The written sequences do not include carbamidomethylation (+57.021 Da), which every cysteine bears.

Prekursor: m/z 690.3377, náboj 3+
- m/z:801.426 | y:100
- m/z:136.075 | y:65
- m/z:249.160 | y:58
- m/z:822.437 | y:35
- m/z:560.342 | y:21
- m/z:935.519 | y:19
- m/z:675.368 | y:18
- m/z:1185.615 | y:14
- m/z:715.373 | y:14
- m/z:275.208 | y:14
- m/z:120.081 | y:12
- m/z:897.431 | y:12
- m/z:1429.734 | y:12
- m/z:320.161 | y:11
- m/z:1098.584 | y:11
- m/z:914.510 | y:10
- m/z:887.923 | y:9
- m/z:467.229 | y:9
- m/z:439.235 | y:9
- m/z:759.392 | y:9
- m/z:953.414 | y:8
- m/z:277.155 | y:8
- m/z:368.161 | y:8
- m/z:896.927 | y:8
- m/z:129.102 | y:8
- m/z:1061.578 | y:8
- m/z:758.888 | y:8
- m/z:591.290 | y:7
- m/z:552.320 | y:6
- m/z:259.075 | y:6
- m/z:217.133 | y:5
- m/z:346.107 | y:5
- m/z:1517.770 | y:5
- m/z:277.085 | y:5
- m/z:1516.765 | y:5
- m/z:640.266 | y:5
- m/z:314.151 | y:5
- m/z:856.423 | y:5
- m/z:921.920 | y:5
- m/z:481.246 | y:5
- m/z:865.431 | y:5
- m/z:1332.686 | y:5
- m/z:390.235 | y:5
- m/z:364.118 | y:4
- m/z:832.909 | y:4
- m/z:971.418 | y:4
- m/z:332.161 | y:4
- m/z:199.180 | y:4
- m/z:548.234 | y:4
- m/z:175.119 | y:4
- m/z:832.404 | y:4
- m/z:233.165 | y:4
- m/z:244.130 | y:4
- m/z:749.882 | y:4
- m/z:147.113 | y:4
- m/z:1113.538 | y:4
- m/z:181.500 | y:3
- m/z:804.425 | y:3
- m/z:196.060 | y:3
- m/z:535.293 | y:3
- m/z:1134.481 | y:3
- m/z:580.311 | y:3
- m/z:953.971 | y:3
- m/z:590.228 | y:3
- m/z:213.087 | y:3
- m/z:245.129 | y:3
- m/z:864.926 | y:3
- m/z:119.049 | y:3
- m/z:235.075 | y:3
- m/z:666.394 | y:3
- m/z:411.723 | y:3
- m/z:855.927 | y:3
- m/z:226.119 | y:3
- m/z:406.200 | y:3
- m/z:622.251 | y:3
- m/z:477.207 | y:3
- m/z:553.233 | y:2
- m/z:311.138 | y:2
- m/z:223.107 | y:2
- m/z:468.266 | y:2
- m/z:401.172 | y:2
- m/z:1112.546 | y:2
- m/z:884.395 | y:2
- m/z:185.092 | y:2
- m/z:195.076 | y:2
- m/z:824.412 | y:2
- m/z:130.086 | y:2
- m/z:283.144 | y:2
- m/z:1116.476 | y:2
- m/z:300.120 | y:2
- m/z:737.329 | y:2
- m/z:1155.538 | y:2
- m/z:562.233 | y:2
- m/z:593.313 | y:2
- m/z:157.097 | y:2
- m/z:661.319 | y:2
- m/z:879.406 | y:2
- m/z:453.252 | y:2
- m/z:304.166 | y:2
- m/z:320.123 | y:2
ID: YIEM[+15.9949]SPFSYLFDGLDKK
Certainty: near certain
Not ruled out: none in contention
PTMs: oxidation on M4
Molecular formula: C97H141N19O29S
Monoisotopic mass: 2067.9863 Da
Error: +2.4 ppm
Bonds covered: 14 of 16
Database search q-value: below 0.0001
Protein: dihydropyrimidinase (KIW84_020585, A0A9D4Y6S0)
Protein positions: 507-523
Organism: Pisum sativum
Neutral mass: 2067.991 Da
Stretches of unproven order: Y1-I2, G13-L14
Fragment ions:
- 147.113: y1
- 275.208: y2
- 390.235: y3
- 560.342: y5
- 675.368: y6
- 822.437: y7
- 411.723: y7(2+)
- 935.519: y8
- 468.266: y8(2+)
- 1098.584: y9
- 1185.615: y10
- 593.313: y10(2+)
- 1332.686: y11
- 1429.734: y12
- 715.373: y12(2+)
- 1516.765: y13
- 758.888: y13(2+)
- 832.404: y14(2+)
- 896.927: y15(2+)
- 277.155: b2
- 406.200: b3
- 553.233: b4
- 640.266: b5
- 971.418: b8
- 1134.481: b9
- 129.102: y1-H2O
- 130.086: y1-NH3
- 804.425: y7-H2O
- 749.882: y13-H2O(2+)
- 864.926: y15-CH4SO(2+)
- 887.923: y15-H2O(2+)
- 622.251: b5-H2O
- 953.414: b8-H2O
- 1116.476: b9-H2O
- 249.160: a2
- 157.097: internal SP-CO
- 185.092: internal SP
- 217.133: internal PF-CO
- 235.075: internal M[+15.9949]S
- 244.130: internal DK
- 245.129: internal PF
- 259.075: internal EM[+15.9949]-H2O
- 277.085: internal EM[+15.9949]
- 314.151: internal SPF-H2O
- 320.123: internal FDG
- 332.161: internal SPF
- 346.107: internal EM[+15.9949]S-H2O
- 364.118: internal EM[+15.9949]S
- 120.081: Imm-F
- 136.075: Imm-Y
- 759.392: y13(2+) 13C
- 832.909: y14(2+) 13C
- 865.431: y15-CH4SO(2+) 13C
- 897.431: y15(2+) 13C
- 1517.770: y13 13C

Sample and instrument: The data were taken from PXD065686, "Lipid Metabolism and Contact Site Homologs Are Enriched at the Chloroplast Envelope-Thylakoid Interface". Species sampled: Lathyrus oleraceus. Sample conditions: material: chloroplast membrane fraction; extract: sucrose gradient membrane fraction, in-gel tryptic digest. The peptides come from proteins digested with trypsin. Data were collected on Orbitrap Eclipse.